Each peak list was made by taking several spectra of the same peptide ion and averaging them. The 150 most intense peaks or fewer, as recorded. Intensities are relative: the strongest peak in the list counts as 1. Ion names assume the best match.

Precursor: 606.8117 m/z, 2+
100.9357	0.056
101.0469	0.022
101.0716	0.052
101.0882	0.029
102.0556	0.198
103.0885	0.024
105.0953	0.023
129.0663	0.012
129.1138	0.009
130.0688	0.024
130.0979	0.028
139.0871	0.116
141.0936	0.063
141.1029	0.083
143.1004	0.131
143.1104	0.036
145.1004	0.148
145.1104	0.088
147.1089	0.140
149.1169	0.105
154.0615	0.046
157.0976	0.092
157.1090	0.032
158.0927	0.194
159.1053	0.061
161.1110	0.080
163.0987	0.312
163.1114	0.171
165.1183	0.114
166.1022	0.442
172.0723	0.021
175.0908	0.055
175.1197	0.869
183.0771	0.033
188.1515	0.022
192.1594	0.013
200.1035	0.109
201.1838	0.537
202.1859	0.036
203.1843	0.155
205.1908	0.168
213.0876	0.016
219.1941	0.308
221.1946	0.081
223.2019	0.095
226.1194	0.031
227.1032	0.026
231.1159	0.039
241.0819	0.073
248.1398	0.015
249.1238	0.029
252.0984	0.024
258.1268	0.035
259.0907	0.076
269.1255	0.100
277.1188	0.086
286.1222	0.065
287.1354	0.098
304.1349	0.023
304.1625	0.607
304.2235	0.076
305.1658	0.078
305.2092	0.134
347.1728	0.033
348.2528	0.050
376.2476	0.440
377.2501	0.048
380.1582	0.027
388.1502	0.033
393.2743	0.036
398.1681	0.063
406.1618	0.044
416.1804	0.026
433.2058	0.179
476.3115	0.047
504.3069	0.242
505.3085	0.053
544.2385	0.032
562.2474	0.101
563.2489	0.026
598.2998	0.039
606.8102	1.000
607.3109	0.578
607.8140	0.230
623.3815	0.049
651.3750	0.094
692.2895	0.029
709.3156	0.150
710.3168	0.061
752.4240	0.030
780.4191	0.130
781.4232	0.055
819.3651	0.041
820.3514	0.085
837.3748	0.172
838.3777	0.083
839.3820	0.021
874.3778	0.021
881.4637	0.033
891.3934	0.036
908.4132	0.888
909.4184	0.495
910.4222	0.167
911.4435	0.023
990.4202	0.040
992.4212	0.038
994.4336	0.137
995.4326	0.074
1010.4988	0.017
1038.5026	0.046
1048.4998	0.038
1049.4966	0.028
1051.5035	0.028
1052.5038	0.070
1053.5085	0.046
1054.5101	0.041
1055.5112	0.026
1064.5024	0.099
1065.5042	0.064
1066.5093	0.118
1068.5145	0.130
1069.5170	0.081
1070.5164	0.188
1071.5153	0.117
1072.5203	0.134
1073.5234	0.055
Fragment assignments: {"101.0716": "immonium Q", "102.0556": "immonium E", "129.1138": "immonium R", "157.1090": "y1-H2O", "158.0927": "y1-NH3", "175.1197": "y1", "287.1354": "y2-NH3", "304.1625": "y2", "305.1658": "y2 iso1", "305.2092": "cleaved tag", "348.2528": "a1", "376.2476": "b1", "377.2501": "b1 iso1", "388.1502": "int(FEE-H2O)", "406.1618": "int(FEE)", "416.1804": "y3-NH3", "433.2058": "y3", "476.3115": "a2", "504.3069": "b2", "505.3085": "b2 iso1", "544.2385": "y4-H2O", "562.2474": "y4", "563.2489": "y4 iso1", "598.2998": "precursor-NH3²⁺", "606.8102": "precursor²⁺", "607.3109": "precursor²⁺ iso1", "607.8140": "precursor²⁺ iso2", "623.3815": "a3", "651.3750": "b3", "692.2895": "y5-NH3", "709.3156": "y5", "710.3168": "y5 iso1", "752.4240": "a4", "780.4191": "b4", "781.4232": "b4 iso1", "819.3651": "y6-H2O", "820.3514": "y6-NH3", "837.3748": "y6", "838.3777": "y6 iso1", "839.3820": "y6 iso2", "1010.4988": "a6", "1038.5026": "b6"}
Possible sequences:
  (+304.21)-AQFEEER | very strong, 99%
Modified residues: an iTRAQ 8-plex tag on the N-terminus | Formula: C45[13C]7H81N14[15N]O18 | Theoretical neutral mass: 1211.6089 Da | Matched intensity: 44% | Bonds covered: 6 of 6 | Source protein: Elongation factor Ts (tsf, P0A6P1) | Position in protein: 113-119

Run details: Material from Escherichia coli was analysed. How were the ions fragmented? By HCD.